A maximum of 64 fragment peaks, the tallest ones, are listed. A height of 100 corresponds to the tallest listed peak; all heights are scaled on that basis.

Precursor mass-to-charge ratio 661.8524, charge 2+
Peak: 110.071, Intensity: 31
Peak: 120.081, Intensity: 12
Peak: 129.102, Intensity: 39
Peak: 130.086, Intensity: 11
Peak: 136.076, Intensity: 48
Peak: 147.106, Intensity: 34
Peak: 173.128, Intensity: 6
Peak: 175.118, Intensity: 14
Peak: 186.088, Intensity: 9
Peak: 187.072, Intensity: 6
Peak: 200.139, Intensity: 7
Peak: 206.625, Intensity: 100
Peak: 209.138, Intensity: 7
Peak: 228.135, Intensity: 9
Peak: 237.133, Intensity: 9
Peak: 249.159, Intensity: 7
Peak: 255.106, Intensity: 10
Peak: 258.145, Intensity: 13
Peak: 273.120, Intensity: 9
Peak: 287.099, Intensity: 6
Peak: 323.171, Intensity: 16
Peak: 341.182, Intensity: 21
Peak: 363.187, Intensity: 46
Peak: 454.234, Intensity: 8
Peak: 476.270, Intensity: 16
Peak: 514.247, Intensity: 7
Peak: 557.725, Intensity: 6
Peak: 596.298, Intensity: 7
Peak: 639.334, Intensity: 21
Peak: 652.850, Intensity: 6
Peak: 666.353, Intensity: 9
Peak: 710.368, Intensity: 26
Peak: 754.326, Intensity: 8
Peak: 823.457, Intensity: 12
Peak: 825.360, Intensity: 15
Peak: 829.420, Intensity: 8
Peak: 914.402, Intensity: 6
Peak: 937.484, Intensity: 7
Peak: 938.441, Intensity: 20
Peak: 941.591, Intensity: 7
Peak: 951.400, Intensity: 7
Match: QGSINLAYLSEK
Reliability: 0.99
Calculated monoisotopic mass: 1321.6878 Da
Precursor error: +1.9 ppm
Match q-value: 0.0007
Observed mass: 1321.690 Da
Annotated peaks: y1-H2O (129.102), y1-NH3 (130.086), imm Y (136.076), b2 (186.088), b3-H2O (255.106), y2-H2O (258.145), b3 (273.120), y3 (363.187), y4 (476.270), b6-NH3 (596.298), y5 (639.334), p-H2O(2+) (652.850), b7-H2O (666.353), y6 (710.368), y7 (823.457), b8-H2O (829.420), y8 (937.484)

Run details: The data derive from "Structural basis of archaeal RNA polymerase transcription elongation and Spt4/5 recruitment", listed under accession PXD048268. Taxon: Pyrococcus furiosus. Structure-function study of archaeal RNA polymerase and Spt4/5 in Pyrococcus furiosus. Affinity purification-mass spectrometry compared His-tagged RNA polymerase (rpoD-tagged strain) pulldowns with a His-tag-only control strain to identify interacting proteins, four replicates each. The sample: material: His-tag affinity eluate from cell lysate; genotype: His-tagged rpoD (RNA polymerase subunit D); treatment: pulldown bait: His-tagged RNA polymerase; time: 12 hours growth; medium: half-strength SME with yeast extract, peptone, pyruvate; setting: 95 °C, anaerobic. Proteins were subjected to digestion with trypsin. Measurements were performed with Q Exactive HF as the instrument.